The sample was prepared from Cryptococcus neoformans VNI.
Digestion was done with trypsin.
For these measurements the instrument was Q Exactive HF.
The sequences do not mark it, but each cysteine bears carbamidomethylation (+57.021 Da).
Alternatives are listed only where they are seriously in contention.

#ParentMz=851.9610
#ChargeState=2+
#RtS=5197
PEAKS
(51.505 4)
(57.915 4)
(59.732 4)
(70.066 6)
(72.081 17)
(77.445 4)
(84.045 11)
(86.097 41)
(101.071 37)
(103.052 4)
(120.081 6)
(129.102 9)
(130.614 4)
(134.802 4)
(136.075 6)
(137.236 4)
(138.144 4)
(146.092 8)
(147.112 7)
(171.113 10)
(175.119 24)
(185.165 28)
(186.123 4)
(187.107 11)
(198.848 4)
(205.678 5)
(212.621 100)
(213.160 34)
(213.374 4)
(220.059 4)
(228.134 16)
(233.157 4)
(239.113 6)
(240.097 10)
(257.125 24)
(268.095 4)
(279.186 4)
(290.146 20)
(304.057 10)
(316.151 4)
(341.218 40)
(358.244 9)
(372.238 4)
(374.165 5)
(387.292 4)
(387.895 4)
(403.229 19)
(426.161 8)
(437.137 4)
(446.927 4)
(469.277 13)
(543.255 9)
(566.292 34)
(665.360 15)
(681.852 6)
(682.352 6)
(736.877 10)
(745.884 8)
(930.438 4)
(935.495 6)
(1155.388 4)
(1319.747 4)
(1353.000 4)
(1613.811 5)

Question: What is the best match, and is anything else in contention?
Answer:
1) LVQQEGLGGGVVYLDR, firm, 99%

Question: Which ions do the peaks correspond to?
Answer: 175.119 [y1], 290.146 [y2], 403.229 [y3], 566.292 [y4], 665.360 [y5], 935.495 [y9], 681.852 [y13 2+], 745.884 [y14 2+], 213.160 [b2], 341.218 [b3], 469.277 [b4], 736.877 [y14-H2O 2+], 185.165 [a2], 171.113 [int. GL], 228.134 [int. VQ], 257.125 [int. QQ], 72.081 [imm V], 84.045 [imm E-H2O], 86.097 [imm L/I], 101.071 [imm Q], 136.075 [imm Y], 682.352 [y13 2+ iso1]

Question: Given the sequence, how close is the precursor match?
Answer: A theoretical m/z of 851.9598 puts the error at +1.4 ppm.